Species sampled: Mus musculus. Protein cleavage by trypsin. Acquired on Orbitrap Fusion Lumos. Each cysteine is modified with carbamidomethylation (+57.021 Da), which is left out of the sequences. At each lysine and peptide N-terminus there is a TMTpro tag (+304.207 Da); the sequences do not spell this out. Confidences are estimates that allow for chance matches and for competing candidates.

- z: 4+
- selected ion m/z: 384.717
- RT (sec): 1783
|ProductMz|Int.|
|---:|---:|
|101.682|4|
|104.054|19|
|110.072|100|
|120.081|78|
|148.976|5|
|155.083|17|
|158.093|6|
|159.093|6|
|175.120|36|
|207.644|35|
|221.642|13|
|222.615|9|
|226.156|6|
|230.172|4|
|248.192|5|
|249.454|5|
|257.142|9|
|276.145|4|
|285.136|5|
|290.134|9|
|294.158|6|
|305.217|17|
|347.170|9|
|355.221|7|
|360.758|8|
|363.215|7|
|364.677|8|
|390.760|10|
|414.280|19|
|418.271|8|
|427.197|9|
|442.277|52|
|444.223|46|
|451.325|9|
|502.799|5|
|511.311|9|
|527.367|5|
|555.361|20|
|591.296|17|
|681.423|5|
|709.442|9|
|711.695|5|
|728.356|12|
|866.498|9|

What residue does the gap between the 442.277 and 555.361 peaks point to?
The step is 113.084; leucine or isoleucine (L/I) has residue mass 113.084 and matches it.

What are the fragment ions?
y1 +R = 175.120, y3 +GD = 347.170, y4 +P = 444.223, y4(2+) = 222.615, y5 +F = 591.296, y6 +H = 728.356, y6(2+) = 364.677, b1 +H = 442.277, b1(2+) = 221.642, b2 +L = 555.361, b4 +PG = 709.442, b4(2+) = 355.221, y1-17 = 158.093, y4-17 = 427.197, a1 = 414.280, a2 = 527.367, internal-PG = 155.083, internal-HF-28 = 257.142, internal-HF = 285.136, internal-GVH = 294.158, Imm-H = 110.072, Imm-F = 120.081, whole tag = 305.217

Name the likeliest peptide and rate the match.
1) HLPGVHFPGDR: 99%

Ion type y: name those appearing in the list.
y1, y3, y4, y5 and y6.

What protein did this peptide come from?
Protein O-mannosyl-transferase TMEM260 (Tmem260, Q8BMD6), residues 476 to 486.